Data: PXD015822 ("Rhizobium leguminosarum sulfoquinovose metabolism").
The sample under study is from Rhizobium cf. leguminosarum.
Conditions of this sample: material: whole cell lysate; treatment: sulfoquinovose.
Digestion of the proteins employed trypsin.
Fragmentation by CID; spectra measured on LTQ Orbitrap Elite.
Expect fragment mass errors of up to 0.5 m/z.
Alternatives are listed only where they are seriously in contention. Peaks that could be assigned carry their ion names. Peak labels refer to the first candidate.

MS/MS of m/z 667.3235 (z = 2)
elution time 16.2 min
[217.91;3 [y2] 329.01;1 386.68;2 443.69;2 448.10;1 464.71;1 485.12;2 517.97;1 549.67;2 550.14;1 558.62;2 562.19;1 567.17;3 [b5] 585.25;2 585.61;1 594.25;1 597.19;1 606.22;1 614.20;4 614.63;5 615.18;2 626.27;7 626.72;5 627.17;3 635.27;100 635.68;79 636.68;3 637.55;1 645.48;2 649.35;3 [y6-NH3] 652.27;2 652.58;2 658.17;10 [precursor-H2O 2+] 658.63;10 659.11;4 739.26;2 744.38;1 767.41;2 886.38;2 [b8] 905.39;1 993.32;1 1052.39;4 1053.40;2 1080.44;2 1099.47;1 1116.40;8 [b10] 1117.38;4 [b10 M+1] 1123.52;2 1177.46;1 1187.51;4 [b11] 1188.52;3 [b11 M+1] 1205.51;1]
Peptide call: RPSPETAM[+15.9949]TEAK
Confidence: 0.99
Modifications: oxidation on M8 | Bonds covered: 4 of 11 | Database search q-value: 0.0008 | Precursor neutral mass: 1332.632 Da